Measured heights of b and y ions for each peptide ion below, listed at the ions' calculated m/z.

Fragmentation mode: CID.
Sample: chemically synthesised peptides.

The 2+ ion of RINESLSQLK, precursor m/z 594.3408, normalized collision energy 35
[
260.197;20 = y2
270.192;2 = b2
300.659;1 = b5^2
357.201;4 = b6^2
384.235;7 = b3
388.255;5 = y3
400.717;7 = b7^2
464.746;12 = b8^2
475.287;18 = y4
513.278;39 = b4
516.290;2 = y9^2
521.288;16 = b9^2
588.372;4 = y5
600.310;11 = b5
675.404;29 = y6
713.394;45 = b6
800.426;27 = b7
804.446;4 = y7
918.489;4 = y8
928.485;100 = b8
1031.573;6 = y9
1041.569;80 = b9
]

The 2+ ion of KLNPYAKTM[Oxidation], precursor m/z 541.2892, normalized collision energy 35
[
166.053;4 = y1
242.186;10 = b2
267.101;14 = y2
356.229;16 = b3
363.678;12 = y6^2
395.196;13 = y3
420.700;9 = y7^2
453.282;1 = b4
458.766;10 = b8^2
466.233;11 = y4
477.242;1 = y8^2
616.345;3 = b5
629.296;8 = y5
687.382;11 = b6
726.349;100 = y6
815.477;34 = b7
840.392;56 = y7
916.525;7 = b8
953.476;30 = y8
]

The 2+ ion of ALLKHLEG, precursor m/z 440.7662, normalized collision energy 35
[
185.128;22 = b2
205.082;5 = y2
298.213;5 = b3
318.166;6 = y3
338.729;6 = b6^2
348.706;37 = y6^2
403.250;100 = b7^2
405.248;17 = y7^2
426.307;2 = b4
455.225;9 = y4
563.366;7 = b5
583.320;23 = y5
676.450;29 = b6
696.404;53 = y6
]

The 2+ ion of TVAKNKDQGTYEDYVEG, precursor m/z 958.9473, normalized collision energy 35
[
272.160;1 = b3
304.150;5 = y3
400.255;5 = b4
443.243;3 = b8^2
467.214;9 = y4
471.754;2 = b9^2
514.298;10 = b5
522.278;2 = b10^2
582.241;5 = y5
603.809;2 = b11^2
642.393;19 = b6
668.331;8 = b12^2
702.302;1 = y12^2
711.283;7 = y6
725.844;49 = b13^2
757.420;47 = b7
759.323;3 = y13^2
807.376;37 = b14^2
823.371;20 = y14^2
856.910;100 = b15^2
858.889;44 = y15^2
874.346;11 = y7
885.479;32 = b8
908.423;3 = y16^2
921.431;73 = b16^2
942.500;17 = b9
1032.416;6 = y9
1043.548;27 = b10
1160.474;35 = y10
1206.611;20 = b11
1275.501;8 = y11
1335.654;29 = b12
1403.596;9 = y12
1450.681;38 = b13
1517.639;18 = y13
1613.744;3 = b14
1645.734;1 = y14
1712.813;3 = b15
1716.771;1 = y15
]

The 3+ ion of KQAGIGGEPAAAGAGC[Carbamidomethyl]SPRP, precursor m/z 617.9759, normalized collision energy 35
[
257.161;1 = b2
272.172;3 = y2
308.647;3 = y5^2
328.198;2 = b3
337.158;1 = y6^2
369.224;23 = y3
371.198;2 = b8^2
372.677;3 = y7^2
385.219;2 = b4
401.187;12 = y8^2
419.725;1 = b9^2
436.706;16 = y9^2
455.243;4 = b10^2
456.257;20 = y4
472.224;7 = y10^2
490.762;18 = b11^2
498.303;5 = b5
507.743;7 = y11^2
526.280;56 = b12^2
555.325;31 = b6
556.269;14 = y12^2
590.309;100 = b14^2
612.346;3 = b7
649.301;2 = y14^2
673.309;65 = y6
677.812;8 = y15^2
698.836;17 = b16^2
734.354;2 = y16^2
741.389;9 = b8
742.352;41 = b17^2
744.346;15 = y7
762.865;3 = y17^2
790.878;4 = b18^2
798.383;3 = y18^2
801.367;43 = y8
838.442;2 = b9
862.413;7 = y19^2
868.928;35 = b19^2
872.404;13 = y9
909.479;5 = b10
943.441;3 = y10
980.516;8 = b11
1051.553;10 = b12
1108.575;3 = b13
]

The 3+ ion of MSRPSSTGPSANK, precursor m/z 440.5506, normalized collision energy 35
[
258.642;26 = y5^2
287.153;18 = y6^2
323.652;3 = b6^2
332.193;5 = y3
337.677;10 = y7^2
374.176;21 = b7^2
375.181;8 = b3
381.193;5 = y8^2
402.687;56 = b8^2
419.225;13 = y4
424.709;23 = y9^2
494.729;5 = b10^2
516.278;51 = y5
551.286;13 = y11^2
559.266;5 = b5
573.299;28 = y6
587.269;8 = b12^2
594.802;100 = y12^2
646.298;10 = b6
674.347;5 = y7
747.345;13 = b7
804.367;10 = b8
]

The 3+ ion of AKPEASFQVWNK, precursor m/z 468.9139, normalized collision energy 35
[
147.113;3 = y1
200.139;22 = b2
261.156;13 = y2
273.655;15 = y4^2
292.656;5 = b6^2
337.685;21 = y5^2
366.190;23 = b7^2
411.219;18 = y6^2
426.235;6 = b4
430.219;65 = b8^2
447.235;93 = y3
454.735;11 = y7^2
479.753;30 = b9^2
490.253;2 = y8^2
497.272;8 = b5
546.303;100 = y4
572.793;7 = b10^2
584.304;20 = b6
603.301;71 = y10^2
629.814;29 = b11^2
674.362;42 = y5
731.372;39 = b7
821.430;4 = y6
859.431;15 = b8
958.499;2 = b9
]

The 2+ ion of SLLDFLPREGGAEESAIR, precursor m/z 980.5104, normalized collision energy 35
[
429.234;1 = b4
446.272;8 = y4
575.315;6 = y5
576.303;3 = b5
628.835;2 = b12^2
636.321;3 = y12^2
693.357;3 = b13^2
704.357;2 = y6
757.878;3 = b14^2
766.397;100 = y14^2
823.910;3 = y15^2
832.416;2 = y8
889.437;8 = y9
942.541;2 = b8
1018.480;4 = y10
1071.583;3 = b9
1128.605;3 = b10
1256.663;5 = b12
1271.634;1 = y12
1385.706;5 = b13
1514.749;6 = b14
1672.818;1 = b16
1785.902;3 = b17
]

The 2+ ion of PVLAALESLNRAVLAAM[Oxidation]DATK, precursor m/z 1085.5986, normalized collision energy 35
[
652.297;25 = y6
694.413;12 = b7
723.334;38 = y7
724.435;12 = b14^2
836.418;50 = y8
1164.674;12 = b11
1235.711;25 = b12
1334.779;100 = b13
1447.863;100 = b14
1476.784;25 = y14
1518.900;62 = b15
1589.937;38 = b16
1852.000;25 = b18
]